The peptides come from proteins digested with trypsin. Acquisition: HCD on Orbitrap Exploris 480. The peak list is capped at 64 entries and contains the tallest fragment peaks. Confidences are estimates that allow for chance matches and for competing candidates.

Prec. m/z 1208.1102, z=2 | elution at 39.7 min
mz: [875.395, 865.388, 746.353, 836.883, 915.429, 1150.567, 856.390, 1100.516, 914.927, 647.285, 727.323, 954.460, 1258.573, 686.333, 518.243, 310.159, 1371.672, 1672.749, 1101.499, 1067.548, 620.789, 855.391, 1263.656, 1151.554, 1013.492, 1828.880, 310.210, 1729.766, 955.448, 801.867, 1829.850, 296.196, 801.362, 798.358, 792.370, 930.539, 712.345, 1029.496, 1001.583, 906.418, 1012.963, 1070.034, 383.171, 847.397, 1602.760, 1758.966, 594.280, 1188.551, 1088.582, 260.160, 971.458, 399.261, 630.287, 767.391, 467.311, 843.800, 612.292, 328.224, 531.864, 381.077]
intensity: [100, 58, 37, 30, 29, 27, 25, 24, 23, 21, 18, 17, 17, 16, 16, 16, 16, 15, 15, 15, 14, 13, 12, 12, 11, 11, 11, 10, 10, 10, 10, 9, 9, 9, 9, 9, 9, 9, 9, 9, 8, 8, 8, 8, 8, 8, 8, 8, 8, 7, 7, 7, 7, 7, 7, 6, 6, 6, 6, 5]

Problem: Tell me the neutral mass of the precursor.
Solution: Take the m/z, subtract 1.00728, multiply what remains by 2, and you get 2414.206 Da.

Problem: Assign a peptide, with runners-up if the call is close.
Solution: YK[+226.0776]EVEPGASALDDAGVLTIIAG
Match probability: 90%

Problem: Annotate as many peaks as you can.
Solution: 260.160 -> y3+, 310.210 -> internal-LTI-H2O, 328.224 -> internal-LTI, 399.261 -> internal-TIIA, 518.243 -> b2+, 647.285 -> b3+, 686.333 -> b11++, 746.353 -> b4+, 801.362 -> b13++, 801.867 -> b13++ M+1, 836.883 -> b14++, 847.397 -> a5+, 856.390 -> b15-H2O++, 865.388 -> b15++, 875.395 -> b5+, 906.418 -> b16-NH3++, 914.927 -> b16++, 915.429 -> b16++ M+1, 971.458 -> b17++, 1100.516 -> b8+, 1258.573 -> b10+, 1371.672 -> b11+, 1672.749 -> b14+, 1729.766 -> b15+

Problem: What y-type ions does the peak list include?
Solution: y3.

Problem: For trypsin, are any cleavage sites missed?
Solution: No missed sites.

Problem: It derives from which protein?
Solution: Glutamyl-tRNA amidotransferase (Q50854), residues 59 to 80.